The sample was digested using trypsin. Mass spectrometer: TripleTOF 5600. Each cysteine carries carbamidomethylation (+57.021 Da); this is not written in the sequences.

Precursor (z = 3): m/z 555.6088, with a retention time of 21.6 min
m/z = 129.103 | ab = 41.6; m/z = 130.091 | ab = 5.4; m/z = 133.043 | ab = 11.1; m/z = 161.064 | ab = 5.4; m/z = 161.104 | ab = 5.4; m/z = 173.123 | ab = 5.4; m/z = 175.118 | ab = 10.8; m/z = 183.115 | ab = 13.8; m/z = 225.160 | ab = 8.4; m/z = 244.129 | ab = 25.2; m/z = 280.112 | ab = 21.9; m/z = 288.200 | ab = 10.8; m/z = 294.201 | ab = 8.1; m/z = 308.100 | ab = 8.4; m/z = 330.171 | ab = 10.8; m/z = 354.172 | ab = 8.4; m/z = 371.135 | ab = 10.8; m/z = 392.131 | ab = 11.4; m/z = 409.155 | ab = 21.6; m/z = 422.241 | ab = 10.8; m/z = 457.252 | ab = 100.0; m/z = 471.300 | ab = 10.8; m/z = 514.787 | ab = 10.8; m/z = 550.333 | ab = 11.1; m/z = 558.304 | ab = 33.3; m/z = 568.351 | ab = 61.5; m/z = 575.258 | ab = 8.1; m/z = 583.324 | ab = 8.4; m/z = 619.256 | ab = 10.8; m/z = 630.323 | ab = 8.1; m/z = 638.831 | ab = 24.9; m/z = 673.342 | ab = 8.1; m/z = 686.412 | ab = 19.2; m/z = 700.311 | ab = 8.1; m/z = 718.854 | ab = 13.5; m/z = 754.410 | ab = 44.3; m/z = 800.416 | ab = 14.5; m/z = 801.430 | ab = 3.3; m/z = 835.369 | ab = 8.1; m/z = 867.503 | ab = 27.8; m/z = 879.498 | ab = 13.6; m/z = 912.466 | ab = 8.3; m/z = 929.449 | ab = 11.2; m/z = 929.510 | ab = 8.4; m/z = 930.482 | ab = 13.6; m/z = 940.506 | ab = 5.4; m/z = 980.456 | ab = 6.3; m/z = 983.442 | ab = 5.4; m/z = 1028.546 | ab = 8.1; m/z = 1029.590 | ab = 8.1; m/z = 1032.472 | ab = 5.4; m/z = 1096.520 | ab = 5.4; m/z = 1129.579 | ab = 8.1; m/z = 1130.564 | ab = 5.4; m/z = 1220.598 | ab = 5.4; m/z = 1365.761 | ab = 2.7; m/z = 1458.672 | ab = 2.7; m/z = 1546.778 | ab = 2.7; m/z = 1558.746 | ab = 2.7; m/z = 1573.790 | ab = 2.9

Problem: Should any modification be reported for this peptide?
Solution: None to report.

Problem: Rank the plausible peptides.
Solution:
1) EVCFTVENKTPQGR (0.99)

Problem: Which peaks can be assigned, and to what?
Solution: Imm-C(cam) = 133.04; y1 = 175.12; b3-H2O = 371.14; internal-CFT = 409.16; y4 = 457.25; y9(2+) = 514.79; y5 = 558.30; b5-H2O = 619.26; y11-NH3(2+) = 630.32; y11(2+) = 638.83; y12(2+) = 718.85; y8-NH3 = 912.47; y9 = 1028.55; y10 = 1129.58

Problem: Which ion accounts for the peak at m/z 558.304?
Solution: Ion: y5. m/z: 558.304. Corresponds to the last 5 residues (TPQGR), charge 1+.

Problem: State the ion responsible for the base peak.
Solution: It is y4 at m/z 457.252: the last 4 residues (PQGR), charge 1+.

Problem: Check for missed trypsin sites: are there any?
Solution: 1, namely after K9.

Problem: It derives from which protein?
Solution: Staphylococcal nuclease domain-containing protein (A0A8C1QK26), residues 107 to 120; the same sequence is also encoded elsewhere (other genes: 47).